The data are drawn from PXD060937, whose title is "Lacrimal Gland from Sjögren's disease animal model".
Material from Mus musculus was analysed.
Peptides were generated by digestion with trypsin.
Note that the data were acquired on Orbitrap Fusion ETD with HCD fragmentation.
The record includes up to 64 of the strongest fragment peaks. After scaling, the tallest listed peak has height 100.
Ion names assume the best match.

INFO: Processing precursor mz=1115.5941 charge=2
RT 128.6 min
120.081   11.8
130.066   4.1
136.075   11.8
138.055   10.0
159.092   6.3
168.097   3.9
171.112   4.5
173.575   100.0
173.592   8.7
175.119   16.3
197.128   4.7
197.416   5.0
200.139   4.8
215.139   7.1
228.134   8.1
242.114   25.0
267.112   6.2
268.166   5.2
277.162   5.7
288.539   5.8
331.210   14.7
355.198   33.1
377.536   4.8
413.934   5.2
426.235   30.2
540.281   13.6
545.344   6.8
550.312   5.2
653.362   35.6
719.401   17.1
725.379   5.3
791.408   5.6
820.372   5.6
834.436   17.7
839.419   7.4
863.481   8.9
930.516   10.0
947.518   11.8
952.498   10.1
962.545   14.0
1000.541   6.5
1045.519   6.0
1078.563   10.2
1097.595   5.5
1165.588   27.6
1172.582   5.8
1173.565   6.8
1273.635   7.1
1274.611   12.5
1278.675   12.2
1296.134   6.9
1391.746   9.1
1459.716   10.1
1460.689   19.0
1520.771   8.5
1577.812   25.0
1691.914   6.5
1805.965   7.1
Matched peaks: y1 +R 175.119, y3 +GV 331.210, y5 +TL 545.344, y7 +SS 719.401, y8 +D 834.436, y9 +L 947.518, y10 +M 1078.563, y11 +S 1165.588, y12 +L 1278.675, y13 +L 1391.746, y14 +E 1520.771, y15 +G 1577.812, b2 +(+42.01)-AQ 242.114, b3 +L 355.198, b4 +A 426.235, b5 +N 540.281, b6 +I 653.362, b8 +GE 839.419, b9 +L 952.498, int IG 171.112, int TL-H2O 197.128, int NI-CO 200.139, int TL 215.139, int NI 228.134
Best candidate: (+42.01)-AQLANIGELLSMLDSSTLGVR (confidence 99%)
Modifications: acetylation on the N-terminus
Formula: C95H164N26O33S
Error: +2.8 ppm
Explained intensity: 51%
Cleavages seen: 16 of 20
Protein match: Hamartin (Tsc1, Q9EP53)
Protein positions: 2-22
Residues whose order the peaks leave open: A1-Q2, T17-L18, G19-V20